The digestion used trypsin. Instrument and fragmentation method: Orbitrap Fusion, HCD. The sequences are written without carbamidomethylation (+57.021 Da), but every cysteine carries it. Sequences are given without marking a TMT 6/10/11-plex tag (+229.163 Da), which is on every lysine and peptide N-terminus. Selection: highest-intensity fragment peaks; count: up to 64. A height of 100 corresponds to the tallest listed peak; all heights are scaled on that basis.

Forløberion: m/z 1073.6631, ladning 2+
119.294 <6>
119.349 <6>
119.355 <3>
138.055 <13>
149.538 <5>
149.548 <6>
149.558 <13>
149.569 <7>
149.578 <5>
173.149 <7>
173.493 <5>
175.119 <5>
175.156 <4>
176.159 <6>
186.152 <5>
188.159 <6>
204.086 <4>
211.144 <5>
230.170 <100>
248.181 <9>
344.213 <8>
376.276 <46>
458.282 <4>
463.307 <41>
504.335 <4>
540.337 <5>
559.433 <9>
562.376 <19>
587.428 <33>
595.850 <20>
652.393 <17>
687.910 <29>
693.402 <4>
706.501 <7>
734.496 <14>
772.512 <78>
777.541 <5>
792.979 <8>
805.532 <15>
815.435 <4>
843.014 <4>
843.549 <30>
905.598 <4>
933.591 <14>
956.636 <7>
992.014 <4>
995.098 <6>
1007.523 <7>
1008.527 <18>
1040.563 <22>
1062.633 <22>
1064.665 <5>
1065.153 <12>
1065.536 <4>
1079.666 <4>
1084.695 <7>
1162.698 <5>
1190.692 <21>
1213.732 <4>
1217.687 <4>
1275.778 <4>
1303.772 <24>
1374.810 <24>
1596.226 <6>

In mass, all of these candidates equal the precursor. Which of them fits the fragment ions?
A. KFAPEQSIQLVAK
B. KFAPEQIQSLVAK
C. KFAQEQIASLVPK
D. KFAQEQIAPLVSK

Answer: D
b and y ions matched: 4 for A, 4 for B, 17 for C and 20 for D.

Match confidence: confident
Annotation: 211.144 [internal PL], 230.170 [tag ion], 376.276 [y1], 463.307 [y2], 559.433 [a1], 562.376 [y3], 587.428 [b1], 595.850 [b6++], 652.393 [b7++], 687.910 [b8++], 706.501 [a2], 734.496 [b2], 772.512 [y5], 777.541 [a3], 792.979 [b10++], 805.532 [b3], 843.549 [y6], 905.598 [a4], 933.591 [b4], 956.636 [y7], 1062.633 [b5], 1064.665 [precursor-H2O++], 1065.153 [precursor-NH3++], 1084.695 [y8], 1162.698 [a6], 1190.692 [b6], 1213.732 [y9], 1275.778 [a7], 1303.772 [b7], 1374.810 [b8]